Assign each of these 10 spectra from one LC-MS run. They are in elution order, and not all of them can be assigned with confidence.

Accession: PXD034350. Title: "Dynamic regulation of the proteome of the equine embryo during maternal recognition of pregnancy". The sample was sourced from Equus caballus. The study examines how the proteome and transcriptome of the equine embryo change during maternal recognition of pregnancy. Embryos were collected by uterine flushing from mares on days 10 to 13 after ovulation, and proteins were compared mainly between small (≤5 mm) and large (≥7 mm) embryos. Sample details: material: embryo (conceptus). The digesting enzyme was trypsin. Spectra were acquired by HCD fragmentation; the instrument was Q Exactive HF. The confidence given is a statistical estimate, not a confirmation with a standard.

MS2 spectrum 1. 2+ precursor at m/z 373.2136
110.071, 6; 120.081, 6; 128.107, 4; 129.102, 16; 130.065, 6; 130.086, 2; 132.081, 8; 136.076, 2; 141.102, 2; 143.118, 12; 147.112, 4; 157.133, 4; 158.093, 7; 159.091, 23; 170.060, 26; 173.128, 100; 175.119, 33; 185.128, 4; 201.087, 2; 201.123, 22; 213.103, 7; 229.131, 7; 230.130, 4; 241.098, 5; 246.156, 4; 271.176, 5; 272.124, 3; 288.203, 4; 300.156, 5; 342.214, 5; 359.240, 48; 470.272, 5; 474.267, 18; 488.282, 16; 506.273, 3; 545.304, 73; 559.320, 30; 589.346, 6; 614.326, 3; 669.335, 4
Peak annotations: [(173.128, "a2"), (545.304, "y5"), (359.240, "y3"), (175.119, "y1"), (201.123, "b2"), (474.267, "y4"), (229.131, "y2-NH3"), (158.093, "y1-NH3"), (300.156, "internal LAD"), (342.214, "y3-NH3"), (246.156, "y2"), (157.133, "internal LA-CO"), (185.128, "internal LA")]
Candidate peptides:
1. SLADIAR, probability 0.85
Error: -0.5 ppm
Intensity explained: 60%
Bonds covered: 5 of 6
Measured neutral mass: 744.413 Da
Order not fixed by the main ion series: S1-L2

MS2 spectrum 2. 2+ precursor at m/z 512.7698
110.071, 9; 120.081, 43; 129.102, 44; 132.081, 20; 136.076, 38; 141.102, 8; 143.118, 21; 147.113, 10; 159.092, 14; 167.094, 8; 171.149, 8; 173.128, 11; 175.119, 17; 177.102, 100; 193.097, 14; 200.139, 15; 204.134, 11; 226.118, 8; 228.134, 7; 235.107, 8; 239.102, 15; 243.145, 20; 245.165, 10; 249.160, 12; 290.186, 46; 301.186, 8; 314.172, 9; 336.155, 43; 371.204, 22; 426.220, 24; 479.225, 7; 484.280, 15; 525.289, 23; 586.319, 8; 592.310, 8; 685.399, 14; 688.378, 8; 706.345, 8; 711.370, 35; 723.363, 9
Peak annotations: no ion series assigned
Candidate peptides: none found
Measured neutral mass: 1023.525 Da

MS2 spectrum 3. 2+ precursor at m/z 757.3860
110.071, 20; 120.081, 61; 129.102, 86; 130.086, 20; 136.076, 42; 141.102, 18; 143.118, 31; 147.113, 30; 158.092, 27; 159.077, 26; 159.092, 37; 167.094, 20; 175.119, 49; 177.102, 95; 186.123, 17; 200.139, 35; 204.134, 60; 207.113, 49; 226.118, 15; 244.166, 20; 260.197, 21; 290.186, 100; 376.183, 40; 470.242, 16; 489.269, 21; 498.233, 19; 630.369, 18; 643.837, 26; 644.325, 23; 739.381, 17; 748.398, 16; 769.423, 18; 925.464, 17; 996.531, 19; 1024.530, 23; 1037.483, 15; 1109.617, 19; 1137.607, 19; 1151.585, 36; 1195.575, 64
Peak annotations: no ion series assigned
Candidate peptides: none found
Measured neutral mass: 1512.757 Da

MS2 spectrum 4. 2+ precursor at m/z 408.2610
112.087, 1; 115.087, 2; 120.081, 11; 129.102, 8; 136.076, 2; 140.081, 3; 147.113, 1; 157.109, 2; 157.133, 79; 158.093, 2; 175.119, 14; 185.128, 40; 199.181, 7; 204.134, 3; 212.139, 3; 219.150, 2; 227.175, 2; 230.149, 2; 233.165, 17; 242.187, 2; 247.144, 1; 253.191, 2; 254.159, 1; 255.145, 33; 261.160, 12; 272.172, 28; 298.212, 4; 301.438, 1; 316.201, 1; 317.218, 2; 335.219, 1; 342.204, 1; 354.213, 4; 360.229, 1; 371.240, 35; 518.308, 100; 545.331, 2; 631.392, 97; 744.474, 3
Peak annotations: [(518.308, "y4"), (631.392, "y5"), (157.133, "a2"), (185.128, "b2"), (371.240, "y3"), (255.145, "y2-NH3"), (272.172, "y2"), (233.165, "internal LF-CO"), (175.119, "y1"), (261.160, "internal LF"), (120.081, "immonium F"), (199.181, "internal LL-CO"), (354.213, "y3-NH3"), (298.212, "b3"), (744.474, "y6"), (227.175, "internal LL"), (219.150, "internal FV-CO"), (158.093, "y1-NH3"), (157.109, "y1-H2O"), (247.144, "internal FV"), (112.087, "immonium R-NH3"), (254.159, "y2-H2O"), (360.229, "internal LFV"), (316.201, "y5++")]
Candidate peptides:
1. ALLFVPR, probability 0.95
Error: +1.1 ppm
Intensity explained: 94%
Bonds covered: 6 of 6
Measured neutral mass: 814.507 Da
Order not fixed by the main ion series: none

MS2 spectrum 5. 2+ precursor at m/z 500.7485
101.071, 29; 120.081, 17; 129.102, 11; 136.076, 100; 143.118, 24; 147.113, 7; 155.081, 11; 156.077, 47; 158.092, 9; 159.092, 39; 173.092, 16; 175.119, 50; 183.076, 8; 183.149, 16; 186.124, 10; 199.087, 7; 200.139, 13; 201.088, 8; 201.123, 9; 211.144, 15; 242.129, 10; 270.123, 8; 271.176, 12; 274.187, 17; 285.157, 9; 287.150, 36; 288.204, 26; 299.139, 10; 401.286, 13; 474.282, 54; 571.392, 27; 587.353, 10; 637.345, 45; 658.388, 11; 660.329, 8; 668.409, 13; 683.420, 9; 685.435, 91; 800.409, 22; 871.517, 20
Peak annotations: [(136.076, "immonium Y"), (474.282, "y3"), (175.119, "y1"), (637.345, "y4"), (159.092, "immonium W"), (288.204, "y2"), (800.409, "y5"), (173.092, "a2"), (271.176, "y2-NH3"), (158.092, "y1-NH3"), (183.076, "b2-H2O"), (201.088, "b2")]
Candidate peptides:
1. EAYYWLR, probability 0.90
Error: +1.0 ppm
Intensity explained: 43%
Bonds covered: 5 of 6
Measured neutral mass: 999.482 Da
Order not fixed by the main ion series: E1-A2

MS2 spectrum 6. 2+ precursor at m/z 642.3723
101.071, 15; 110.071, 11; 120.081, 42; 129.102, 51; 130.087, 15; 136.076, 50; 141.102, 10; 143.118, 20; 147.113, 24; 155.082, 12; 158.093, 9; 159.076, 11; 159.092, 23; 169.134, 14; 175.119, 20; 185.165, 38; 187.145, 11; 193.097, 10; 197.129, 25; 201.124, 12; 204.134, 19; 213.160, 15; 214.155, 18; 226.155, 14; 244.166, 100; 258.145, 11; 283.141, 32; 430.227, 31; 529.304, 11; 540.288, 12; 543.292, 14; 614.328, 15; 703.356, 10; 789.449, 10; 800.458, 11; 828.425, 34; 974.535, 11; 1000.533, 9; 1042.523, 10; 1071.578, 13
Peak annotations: [(244.166, "y2"), (129.102, "y1-H2O"), (120.081, "immonium F"), (185.165, "a2"), (283.141, "internal PGQ"), (147.113, "y1"), (101.071, "immonium Q"), (130.087, "y1-NH3"), (614.328, "internal PGQFLA"), (213.160, "b2"), (543.292, "internal PGQFL"), (226.155, "y2-H2O"), (1071.578, "y10"), (974.535, "y9"), (529.304, "y5"), (789.449, "y7")]
Candidate peptides:
1. IVPGQFLAVDPK, probability 0.90
Error: +1.2 ppm
Intensity explained: 51%
Bonds covered: 6 of 11
Measured neutral mass: 1282.730 Da
Order not fixed by the main ion series: I1-V2, G4-Q5, F6-L7, A8-D10

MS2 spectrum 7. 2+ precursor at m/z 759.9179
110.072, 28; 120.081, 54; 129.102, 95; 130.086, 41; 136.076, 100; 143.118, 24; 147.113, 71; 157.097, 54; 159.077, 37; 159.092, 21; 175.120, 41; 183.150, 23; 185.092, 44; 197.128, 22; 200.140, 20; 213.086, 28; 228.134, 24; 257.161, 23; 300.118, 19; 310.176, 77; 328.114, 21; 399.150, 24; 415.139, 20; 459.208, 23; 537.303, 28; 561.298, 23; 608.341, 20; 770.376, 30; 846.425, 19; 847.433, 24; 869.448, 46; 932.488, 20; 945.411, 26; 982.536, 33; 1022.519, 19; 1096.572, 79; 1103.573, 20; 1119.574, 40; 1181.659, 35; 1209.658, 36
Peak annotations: [(136.076, "immonium Y"), (129.102, "y1-H2O"), (1096.572, "b10"), (310.176, "y2"), (147.113, "y1"), (869.448, "b8"), (130.086, "y1-NH3"), (1209.658, "b11"), (1181.659, "a11"), (982.536, "b9"), (770.376, "b7"), (537.303, "y4")]
Candidate peptides:
1. [Acetyl]-ANSLRGEVLNLYK, probability 0.90
Error: +0.7 ppm
Intensity explained: 47%
Bonds covered: 6 of 12
Measured neutral mass: 1517.821 Da
Order not fixed by the main ion series: A1-E7

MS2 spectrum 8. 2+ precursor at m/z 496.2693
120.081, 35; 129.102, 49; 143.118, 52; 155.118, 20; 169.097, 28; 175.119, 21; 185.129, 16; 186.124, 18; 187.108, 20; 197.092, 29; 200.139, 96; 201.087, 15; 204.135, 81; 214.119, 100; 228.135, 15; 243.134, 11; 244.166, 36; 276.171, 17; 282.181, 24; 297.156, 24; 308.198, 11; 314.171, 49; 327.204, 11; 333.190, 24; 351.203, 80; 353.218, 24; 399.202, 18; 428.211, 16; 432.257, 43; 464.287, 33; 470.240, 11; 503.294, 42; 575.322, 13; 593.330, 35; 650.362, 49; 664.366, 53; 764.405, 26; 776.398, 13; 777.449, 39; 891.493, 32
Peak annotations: no ion series assigned
Candidate peptides: no peptide assigned
Measured neutral mass: 990.524 Da

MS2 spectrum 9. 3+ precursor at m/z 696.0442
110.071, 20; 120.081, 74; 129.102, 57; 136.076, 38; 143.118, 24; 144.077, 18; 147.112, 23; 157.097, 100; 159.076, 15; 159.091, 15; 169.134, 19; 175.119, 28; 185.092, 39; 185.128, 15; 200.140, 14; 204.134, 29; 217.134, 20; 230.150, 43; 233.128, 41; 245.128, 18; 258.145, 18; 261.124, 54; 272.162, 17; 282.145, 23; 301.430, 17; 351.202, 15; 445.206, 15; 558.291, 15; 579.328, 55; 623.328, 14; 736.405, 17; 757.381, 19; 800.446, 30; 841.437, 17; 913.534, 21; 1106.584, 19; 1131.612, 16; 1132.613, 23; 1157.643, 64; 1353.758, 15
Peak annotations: no ion series assigned
Candidate peptides: unassigned
Measured neutral mass: 2085.111 Da
Several fragments fit a peptide of similar m/z: SPPYISSPVPFLGHAIAFGK [z=3] - y1 147.112, b2 185.092, y2 204.134, b3 282.145, y3 351.202, b4 445.206, b5 558.291, y8 800.446, y11 1157.643

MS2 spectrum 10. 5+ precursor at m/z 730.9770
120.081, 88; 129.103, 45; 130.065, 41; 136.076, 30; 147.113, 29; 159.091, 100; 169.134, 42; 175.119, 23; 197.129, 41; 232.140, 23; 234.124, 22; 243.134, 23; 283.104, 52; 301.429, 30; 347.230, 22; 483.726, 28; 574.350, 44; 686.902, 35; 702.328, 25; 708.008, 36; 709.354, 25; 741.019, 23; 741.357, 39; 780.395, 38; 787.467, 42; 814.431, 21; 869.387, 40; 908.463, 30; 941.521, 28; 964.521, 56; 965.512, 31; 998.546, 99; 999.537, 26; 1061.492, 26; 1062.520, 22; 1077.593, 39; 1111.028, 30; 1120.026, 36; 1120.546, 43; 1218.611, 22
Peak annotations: [(159.091, "immonium W"), (129.103, "y1-H2O"), (574.350, "y6"), (787.467, "y8"), (1120.026, "b21++"), (1111.028, "b21-H2O++"), (147.113, "y1"), (1061.492, "b20-H2O++"), (347.230, "y3"), (1062.520, "y21++")]
Candidate peptides:
1. LGVHPLSC[Carbamidomethyl]HGWILGEHGDSSVPVWSGVNVAGVSLK, probability 0.60
Measured neutral mass: 3649.849 Da